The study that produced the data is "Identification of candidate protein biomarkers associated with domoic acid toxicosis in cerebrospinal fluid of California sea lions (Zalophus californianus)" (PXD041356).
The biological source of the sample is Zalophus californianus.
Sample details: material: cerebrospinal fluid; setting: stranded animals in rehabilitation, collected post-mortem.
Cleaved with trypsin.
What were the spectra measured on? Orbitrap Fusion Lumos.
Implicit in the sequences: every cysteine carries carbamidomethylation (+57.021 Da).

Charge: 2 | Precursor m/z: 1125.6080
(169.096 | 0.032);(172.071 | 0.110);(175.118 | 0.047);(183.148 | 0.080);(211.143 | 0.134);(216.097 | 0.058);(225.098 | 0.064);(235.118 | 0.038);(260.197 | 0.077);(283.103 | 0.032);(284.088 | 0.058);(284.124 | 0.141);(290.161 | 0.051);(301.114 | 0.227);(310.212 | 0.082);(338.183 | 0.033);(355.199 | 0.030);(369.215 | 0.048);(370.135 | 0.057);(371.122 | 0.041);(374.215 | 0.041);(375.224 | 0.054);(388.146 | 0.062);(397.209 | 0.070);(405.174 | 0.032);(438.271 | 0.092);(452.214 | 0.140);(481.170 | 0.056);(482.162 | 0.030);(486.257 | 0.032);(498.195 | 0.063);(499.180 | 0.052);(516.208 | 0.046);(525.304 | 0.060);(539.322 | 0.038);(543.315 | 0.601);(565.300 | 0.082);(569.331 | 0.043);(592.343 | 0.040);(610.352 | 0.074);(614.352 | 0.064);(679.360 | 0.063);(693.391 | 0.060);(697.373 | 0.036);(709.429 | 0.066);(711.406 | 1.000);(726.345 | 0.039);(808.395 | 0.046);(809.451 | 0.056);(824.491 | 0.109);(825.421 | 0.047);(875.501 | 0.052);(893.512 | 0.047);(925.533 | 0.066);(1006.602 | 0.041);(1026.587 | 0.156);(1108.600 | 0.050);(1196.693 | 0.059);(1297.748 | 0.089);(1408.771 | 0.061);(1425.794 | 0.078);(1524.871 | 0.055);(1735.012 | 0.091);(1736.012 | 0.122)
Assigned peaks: internal PA (169.096), b2 (172.071), internal PL-CO (183.148), internal PL (211.143), internal SQ (216.097), y2 (260.197), b3-H2O (283.103), b3-NH3 (284.088), internal PAD (284.124), b3 (301.114), internal PLV (310.212), b4-H2O (370.135), b4-NH3 (371.122), y3 (375.224), b4 (388.146), internal PADL (397.209), internal QPLV (438.271), internal PAPAD (452.214), b5-H2O (498.195), b5-NH3 (499.180), b5 (516.208), y5-H2O (525.304), internal PLVQT (539.322), y5 (543.315), internal PAPADL (565.300), y6 (614.352), y7-H2O (693.391), y7 (711.406), b7 (726.345), b8-NH3 (808.395), y8 (824.491), b8 (825.421), y9 (925.533), y10 (1026.587), y12 (1196.693), y13 (1297.748), y14-NH3 (1408.771), y14 (1425.794), y15 (1524.871), y17 (1735.012), y17 13C (1736.012)
Candidate sequences:
#1 NGESQPLVQTAVTTIPAPADLK | 99%
Modifications: none
Precursor mass error: +4.9 ppm
From protein: Fibronectin (FN1, A0A6J2CMR5)
Order not fixed by the main ion series: N1-G2, P6-L7, A11-V12, P18-A19, L21-K22